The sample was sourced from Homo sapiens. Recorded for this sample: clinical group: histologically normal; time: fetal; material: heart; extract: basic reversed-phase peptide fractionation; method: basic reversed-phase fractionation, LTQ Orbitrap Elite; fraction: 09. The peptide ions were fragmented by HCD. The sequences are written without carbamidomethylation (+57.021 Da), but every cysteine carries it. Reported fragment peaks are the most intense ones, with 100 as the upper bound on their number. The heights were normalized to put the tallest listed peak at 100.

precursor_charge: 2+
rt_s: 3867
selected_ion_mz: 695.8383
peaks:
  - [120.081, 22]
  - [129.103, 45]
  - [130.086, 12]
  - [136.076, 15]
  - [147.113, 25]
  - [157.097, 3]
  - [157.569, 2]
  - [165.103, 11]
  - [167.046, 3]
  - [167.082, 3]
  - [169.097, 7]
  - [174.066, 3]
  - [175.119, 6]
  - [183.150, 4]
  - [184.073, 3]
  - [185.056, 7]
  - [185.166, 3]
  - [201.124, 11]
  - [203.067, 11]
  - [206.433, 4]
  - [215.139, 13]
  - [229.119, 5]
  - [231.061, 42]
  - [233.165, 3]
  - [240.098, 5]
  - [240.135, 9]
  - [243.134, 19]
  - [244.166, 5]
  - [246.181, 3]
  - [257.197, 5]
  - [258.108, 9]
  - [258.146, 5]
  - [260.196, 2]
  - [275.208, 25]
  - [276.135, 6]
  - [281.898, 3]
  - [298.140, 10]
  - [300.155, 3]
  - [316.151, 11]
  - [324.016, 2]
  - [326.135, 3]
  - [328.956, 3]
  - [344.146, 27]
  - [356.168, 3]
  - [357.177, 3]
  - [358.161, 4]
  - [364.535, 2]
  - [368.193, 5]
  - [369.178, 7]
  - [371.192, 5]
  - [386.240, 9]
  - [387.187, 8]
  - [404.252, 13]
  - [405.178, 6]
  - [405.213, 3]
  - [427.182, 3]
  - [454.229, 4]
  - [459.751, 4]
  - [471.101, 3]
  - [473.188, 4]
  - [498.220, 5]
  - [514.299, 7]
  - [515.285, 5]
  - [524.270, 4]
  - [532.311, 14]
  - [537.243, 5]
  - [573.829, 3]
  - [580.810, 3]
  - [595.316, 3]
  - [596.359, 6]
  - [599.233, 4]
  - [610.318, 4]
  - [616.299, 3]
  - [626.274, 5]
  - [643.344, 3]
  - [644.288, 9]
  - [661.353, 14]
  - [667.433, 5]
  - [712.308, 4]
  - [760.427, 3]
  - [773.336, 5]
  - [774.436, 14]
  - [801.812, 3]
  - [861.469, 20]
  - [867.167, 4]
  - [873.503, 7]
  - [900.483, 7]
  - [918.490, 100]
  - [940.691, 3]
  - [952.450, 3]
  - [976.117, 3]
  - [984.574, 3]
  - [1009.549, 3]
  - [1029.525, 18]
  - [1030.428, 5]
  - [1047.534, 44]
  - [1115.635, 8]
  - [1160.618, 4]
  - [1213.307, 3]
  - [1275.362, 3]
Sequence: DDLEGSLEQEKK, probability 99%
Elemental formula: C57H95N15O25; Calculated monoisotopic mass: 1389.6624 Da; Precursor mass error: -0.2 ppm; Share of listed intensity explained: 68%
What each peak is:
918.49,y8
129.10,y1-H2O
1047.53,y9
231.06,b2
344.15,b3
275.21,y2
147.11,y1
861.47,y7
243.13,LE internal
1029.53,y9-H2O
532.31,y4
774.44,y6
661.35,y5
215.14,LE-CO internal
404.25,y3
130.09,y1-NH3
203.07,a2
201.12,SL internal
316.15,a3
240.14,EK-H2O internal
258.11,EQ internal
386.24,y3-H2O
387.19,LEGS internal
514.30,y4-H2O
900.48,y8-H2O
258.15,EK internal
515.29,y4-NH3
371.19,LEQ internal
257.20,y2-H2O
229.12,DL internal
240.10,EQ-H2O internal
459.75,y8 2+
1160.62,y10
473.19,b4
599.23,b6-H2O
358.16,DLE internal
524.27,y9 2+
326.14,b3-H2O
300.16,LEG internal
643.34,y5-H2O
580.81,y10 2+
Probable co-eluting peptide: FQELLQDLEKK, 2+, precursor 695.88. Ions: b2 276.14, b3 405.18, y6 760.43, y7 873.50, y9 1115.64